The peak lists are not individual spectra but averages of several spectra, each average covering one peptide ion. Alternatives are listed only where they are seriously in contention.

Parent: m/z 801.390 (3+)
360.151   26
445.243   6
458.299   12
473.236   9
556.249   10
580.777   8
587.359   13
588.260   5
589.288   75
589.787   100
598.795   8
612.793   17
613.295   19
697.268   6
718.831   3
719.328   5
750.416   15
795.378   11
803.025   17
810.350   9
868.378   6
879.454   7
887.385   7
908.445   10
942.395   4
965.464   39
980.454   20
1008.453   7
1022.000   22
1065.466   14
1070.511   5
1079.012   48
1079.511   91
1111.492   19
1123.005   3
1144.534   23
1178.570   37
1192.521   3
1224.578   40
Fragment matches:
- y4, 458.299
- y5 +Q(deam), 587.359
- y6 +Y, 750.416
- y7 +E, 879.454
- y10 +PDS, 1178.570
- y10^2+, 589.787
- y17^2+, 965.464
- y18^2+ +I, 1022.000
- y19^2+ +D, 1079.511
- b3 +LMD, 360.151
- b4 +I, 473.236
- b5 +D, 588.260
- b10, 1111.492
- b10^2+, 556.249
- b11 +I, 1224.578
- b11^2+, 612.793
- b13^2+ +PD, 718.831
- b18^2+, 1008.453
- y10-H2O^2+, 580.777
- y19-H2O^2+, 1070.511
- a4, 445.243
- precursor-H2O^3+, 795.378
- b11^2+ M+1, 613.295
Suggested sequence: LMDIDSEHLGIPDSEYQ(deam)AIVR
Assignment confidence: high
Organism: Zea mays

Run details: The sample analysed here came from Zea mays. The method of fragmentation was CID.